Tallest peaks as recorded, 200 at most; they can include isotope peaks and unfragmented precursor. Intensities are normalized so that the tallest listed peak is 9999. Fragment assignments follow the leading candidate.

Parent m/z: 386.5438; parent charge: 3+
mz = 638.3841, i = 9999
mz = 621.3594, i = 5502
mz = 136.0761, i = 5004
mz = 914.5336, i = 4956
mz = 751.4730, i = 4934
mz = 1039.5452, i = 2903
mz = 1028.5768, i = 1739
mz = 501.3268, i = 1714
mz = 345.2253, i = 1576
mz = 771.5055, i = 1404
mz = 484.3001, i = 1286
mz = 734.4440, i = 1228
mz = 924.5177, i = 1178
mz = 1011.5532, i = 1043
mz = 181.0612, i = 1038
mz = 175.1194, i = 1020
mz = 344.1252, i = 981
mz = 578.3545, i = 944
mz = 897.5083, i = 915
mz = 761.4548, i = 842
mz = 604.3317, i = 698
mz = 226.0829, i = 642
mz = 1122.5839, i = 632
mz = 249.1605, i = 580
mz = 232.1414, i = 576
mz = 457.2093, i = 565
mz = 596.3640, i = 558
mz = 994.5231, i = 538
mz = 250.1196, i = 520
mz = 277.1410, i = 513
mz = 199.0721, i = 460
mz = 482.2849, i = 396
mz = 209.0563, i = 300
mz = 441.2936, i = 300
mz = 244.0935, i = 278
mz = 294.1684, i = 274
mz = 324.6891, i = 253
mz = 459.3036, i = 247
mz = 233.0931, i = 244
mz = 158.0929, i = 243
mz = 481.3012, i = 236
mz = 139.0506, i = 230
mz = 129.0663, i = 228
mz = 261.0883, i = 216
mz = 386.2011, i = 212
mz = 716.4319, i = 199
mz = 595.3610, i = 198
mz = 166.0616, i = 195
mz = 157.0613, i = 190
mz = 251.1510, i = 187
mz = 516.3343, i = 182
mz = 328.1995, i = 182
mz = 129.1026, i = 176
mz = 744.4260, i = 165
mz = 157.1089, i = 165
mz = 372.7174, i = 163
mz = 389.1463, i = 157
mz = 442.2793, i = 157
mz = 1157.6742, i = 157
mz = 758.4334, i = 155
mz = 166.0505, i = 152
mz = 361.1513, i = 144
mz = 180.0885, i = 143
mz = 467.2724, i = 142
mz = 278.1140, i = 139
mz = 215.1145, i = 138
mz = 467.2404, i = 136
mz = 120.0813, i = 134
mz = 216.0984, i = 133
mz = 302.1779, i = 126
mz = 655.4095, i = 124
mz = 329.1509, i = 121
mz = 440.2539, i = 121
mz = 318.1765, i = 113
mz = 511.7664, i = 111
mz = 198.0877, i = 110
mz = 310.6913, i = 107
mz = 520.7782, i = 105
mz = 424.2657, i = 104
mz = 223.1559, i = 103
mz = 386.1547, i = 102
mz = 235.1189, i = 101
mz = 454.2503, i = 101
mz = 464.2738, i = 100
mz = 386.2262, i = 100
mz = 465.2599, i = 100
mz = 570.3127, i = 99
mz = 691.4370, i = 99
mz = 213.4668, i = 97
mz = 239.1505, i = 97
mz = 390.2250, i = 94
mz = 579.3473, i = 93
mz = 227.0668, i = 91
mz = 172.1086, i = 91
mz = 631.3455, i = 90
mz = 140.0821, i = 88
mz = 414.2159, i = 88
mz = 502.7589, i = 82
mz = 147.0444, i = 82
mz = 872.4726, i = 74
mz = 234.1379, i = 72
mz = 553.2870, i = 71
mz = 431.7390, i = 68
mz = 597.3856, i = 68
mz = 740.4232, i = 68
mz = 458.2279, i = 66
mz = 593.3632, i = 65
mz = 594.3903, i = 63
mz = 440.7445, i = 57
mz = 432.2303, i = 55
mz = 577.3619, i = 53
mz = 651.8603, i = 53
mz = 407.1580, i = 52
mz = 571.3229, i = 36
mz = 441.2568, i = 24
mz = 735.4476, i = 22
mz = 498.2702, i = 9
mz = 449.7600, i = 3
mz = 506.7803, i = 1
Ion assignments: y1 +R at 175.1194, y2 +G at 232.1414, y3 +I at 345.2253, y4 +R at 501.3268, y5 +H at 638.3841, y6 +I at 751.4730, y7 +Y at 914.5336, y8 +N at 1028.5768, b2 +EN at 244.0935, b3 +Y at 407.1580, b5(2+) +IH at 329.1509, y1-18 at 157.1089, y1-17 at 158.0929, y2-17 at 215.1145, y3-17 at 328.1995, y4-17 at 484.3001, y5-17 at 621.3594, y6-17 at 734.4440, y7-17 at 897.5083, y8-17 at 1011.5532, b2-18 at 226.0829, b2-17 at 227.0668, b3-18 at 389.1463, a2 at 216.0984, int. IH-28 at 223.1559, int. NY-28 at 250.1196, int. IH at 251.1510, int. NY at 278.1140, int. HR at 294.1684, int. YIH at 414.2159, int. HRIG at 464.2738, int. YIHR at 570.3127, Imm-Y at 136.0761, y6-17 isotope at 735.4476
First choice: ENYIHRIGR
How sure: 99%
Modified residues: none | Elemental formula: C50H80N18O14 | Precursor error: -0.5 ppm | Bond coverage: 8 of 8 | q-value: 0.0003 | Measured neutral mass: 1156.610 Da | Residues the ladder does not order: none

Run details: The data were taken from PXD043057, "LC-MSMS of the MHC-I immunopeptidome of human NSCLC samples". The biological source of the sample is Homo sapiens. Sample details: material: lung tumor tissue; clinical group: non-small cell lung carcinoma; extract: MHC class I immunoprecipitation (W6/32), eluted peptides. The analysis was done without digesting the sample with a protease. The instrument in this experiment was orbitrap.